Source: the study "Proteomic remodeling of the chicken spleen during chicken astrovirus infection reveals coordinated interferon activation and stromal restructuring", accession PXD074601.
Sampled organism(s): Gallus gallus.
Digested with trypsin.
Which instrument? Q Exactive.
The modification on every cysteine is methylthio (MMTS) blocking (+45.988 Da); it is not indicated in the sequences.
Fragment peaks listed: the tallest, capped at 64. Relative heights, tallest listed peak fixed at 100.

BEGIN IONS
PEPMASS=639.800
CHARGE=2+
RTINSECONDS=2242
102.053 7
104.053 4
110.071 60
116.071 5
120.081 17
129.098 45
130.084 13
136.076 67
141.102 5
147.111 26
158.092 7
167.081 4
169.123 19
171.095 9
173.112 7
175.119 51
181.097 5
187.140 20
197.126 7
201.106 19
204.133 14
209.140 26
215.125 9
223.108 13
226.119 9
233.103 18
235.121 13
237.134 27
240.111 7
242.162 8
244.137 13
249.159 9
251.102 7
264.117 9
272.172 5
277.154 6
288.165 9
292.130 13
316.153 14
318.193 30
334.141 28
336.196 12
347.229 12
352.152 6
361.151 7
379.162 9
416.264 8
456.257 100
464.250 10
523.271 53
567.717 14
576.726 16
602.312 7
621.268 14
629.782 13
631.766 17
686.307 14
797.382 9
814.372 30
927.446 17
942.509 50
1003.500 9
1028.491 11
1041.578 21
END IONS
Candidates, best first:
  YSTLQDDPSPR (99%)
Elemental formula: C54H83N15O21; Calculated mass: 1277.5888 Da; Intensity explained: 31%; Cleavages seen: 7 of 10; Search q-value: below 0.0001
Peak labels: 136.076 immonium Y | 158.092 y1-NH3 | 175.119 y1 | 223.108 a2 | 251.102 b2 | 272.172 y2 | 334.141 b3-H2O | 352.152 b3 | 456.257 y4 | 686.307 y6 | 814.372 y7 | 927.446 y8 | 1028.491 y9